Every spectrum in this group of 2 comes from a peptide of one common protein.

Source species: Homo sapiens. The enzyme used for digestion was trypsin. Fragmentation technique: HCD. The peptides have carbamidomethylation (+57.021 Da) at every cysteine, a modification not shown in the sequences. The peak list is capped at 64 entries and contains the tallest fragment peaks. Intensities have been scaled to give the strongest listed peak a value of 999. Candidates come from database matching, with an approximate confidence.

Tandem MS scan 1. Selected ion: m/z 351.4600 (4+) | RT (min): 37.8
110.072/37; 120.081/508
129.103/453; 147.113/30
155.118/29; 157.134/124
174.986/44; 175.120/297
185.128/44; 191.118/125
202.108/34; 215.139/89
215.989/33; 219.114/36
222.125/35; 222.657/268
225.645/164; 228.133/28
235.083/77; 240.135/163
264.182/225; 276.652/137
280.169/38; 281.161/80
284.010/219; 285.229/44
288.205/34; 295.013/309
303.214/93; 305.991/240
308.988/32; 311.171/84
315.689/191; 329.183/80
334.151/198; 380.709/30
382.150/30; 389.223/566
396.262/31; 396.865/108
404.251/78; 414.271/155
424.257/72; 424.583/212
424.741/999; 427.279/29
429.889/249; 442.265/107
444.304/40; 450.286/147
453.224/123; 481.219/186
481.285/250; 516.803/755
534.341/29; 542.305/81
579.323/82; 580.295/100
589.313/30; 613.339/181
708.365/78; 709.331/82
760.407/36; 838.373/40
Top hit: LEKAIAFADRLR
Confidence: 99%
Marked peaks: 175.12 (y1) | 288.21 (y2) | 444.30 (y3) | 222.66 (y3 2+) | 280.17 (y4 2+) | 315.69 (y5 2+) | 389.22 (y6 2+) | 424.74 (y7 2+) | 481.29 (y8 2+) | 516.80 (y9 2+) | 442.27 (b4) | 427.28 (y3-NH3) | 542.31 (y4-NH3) | 613.34 (y5-NH3) | 760.41 (y6-NH3) | 380.71 (y6-NH3 2+) | 424.26 (b4-H2O) | 215.14 (a2) | 414.27 (a4) | 157.13 (int AI-CO) | 185.13 (int AI) | 191.12 (int AF-CO) | 219.11 (int AF) | 311.17 (int EKA-H2O) | 329.18 (int EKA) | 120.08 (immonium F)

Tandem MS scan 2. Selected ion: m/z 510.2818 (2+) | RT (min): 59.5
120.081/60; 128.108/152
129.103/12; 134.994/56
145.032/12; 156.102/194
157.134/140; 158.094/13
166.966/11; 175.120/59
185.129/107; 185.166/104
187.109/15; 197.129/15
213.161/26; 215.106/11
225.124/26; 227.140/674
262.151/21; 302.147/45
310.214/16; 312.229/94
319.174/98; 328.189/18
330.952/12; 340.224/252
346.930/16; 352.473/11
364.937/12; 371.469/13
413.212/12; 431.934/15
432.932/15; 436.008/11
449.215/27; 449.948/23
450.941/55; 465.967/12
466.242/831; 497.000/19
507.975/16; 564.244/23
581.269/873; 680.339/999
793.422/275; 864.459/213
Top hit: (+42.01)-LALVDFGSR
Confidence: 99%
Marked peaks: 175.12 (y1) | 262.15 (y2) | 319.17 (y3) | 466.24 (y4) | 581.27 (y5) | 680.34 (y6) | 793.42 (y7) | 864.46 (y8) | 156.10 (b1) | 227.14 (b2) | 340.22 (b3) | 158.09 (y1-NH3) | 302.15 (y3-NH3) | 449.22 (y4-NH3) | 564.24 (y5-NH3) | 128.11 (a1) | 312.23 (a3) | 157.13 (int AL-CO) | 185.13 (int AL) | 185.17 (int LV-CO) | 213.16 (int LV) | 328.19 (int LVD) | 120.08 (immonium F)

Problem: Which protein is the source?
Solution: Glutamyl-tRNA(Gln) amidotransferase subunit C, mitochondrial (GATC, O43716).

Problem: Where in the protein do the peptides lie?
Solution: LALVDFGSR (43-51), LEKAIAFADRLR (57-68).

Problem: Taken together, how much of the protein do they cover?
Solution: 21 of 136 residues (15%).